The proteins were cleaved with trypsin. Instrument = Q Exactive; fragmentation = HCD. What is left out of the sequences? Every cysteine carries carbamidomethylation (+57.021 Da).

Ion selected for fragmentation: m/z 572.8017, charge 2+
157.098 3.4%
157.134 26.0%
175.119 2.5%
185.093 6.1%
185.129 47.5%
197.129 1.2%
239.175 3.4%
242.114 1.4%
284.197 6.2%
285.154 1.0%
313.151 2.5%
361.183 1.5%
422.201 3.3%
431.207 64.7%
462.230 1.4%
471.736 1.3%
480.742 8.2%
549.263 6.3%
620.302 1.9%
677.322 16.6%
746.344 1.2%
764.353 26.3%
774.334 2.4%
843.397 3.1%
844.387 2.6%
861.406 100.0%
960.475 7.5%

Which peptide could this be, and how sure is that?
AIVPSGASTGER (firm)

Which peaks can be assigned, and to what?
175.119  y1
361.183  y3
462.230  y4
549.263  y5
620.302  y6
677.322  y7
764.353  y8
861.406  y9
431.207  y9²⁺
960.475  y10
480.742  y10²⁺
185.129  b2
284.197  b3
746.344  y8-H2O
843.397  y9-H2O
844.387  y9-NH3
422.201  y9-H2O²⁺
471.736  y10-H2O²⁺
157.134  a2
157.098  PS-CO internal
185.093  PS internal
197.129  VP internal
242.114  PSG internal
313.151  PSGA internal